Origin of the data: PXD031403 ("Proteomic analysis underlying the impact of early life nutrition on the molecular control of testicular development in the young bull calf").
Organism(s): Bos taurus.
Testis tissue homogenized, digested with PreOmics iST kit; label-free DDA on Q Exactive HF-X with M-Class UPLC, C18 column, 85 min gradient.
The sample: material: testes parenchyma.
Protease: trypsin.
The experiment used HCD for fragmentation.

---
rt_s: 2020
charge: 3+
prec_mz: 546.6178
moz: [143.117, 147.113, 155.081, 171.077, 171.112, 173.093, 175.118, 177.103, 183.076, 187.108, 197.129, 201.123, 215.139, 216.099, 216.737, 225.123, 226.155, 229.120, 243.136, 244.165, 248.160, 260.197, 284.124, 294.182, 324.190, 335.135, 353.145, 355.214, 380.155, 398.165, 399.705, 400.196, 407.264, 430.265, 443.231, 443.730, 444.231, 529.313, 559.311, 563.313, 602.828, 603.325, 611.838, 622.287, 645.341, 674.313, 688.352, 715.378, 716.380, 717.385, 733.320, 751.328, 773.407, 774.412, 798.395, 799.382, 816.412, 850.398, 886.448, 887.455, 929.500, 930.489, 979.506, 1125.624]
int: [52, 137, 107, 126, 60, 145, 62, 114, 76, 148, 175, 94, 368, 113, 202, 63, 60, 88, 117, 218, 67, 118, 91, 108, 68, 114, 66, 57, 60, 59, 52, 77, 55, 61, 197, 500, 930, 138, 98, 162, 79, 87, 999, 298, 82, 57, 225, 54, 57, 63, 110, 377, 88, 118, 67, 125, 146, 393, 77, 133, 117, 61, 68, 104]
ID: EATNPPVIQEEK[+58.0055]PK
Chance of being right: 75%
Observed mass: 1636.832 Da
Marked peaks:
611.838  y10++
688.352  y5
244.165  y2
563.313  y9++
816.412  y6
173.093  a2
147.113  y1
799.382  y6-NH3
929.500  y7
294.182  int(PPV)
1125.624  y9
559.311  y4
284.124  b3-H2O
603.325  y10-NH3++
602.828  y10-H2O++
400.196  y6-NH3++
183.076  b2-H2O
798.395  y6-H2O
430.265  y3
226.155  y2-H2O
398.165  b4-H2O
407.264  int(PPVI)
399.705  y6-H2O++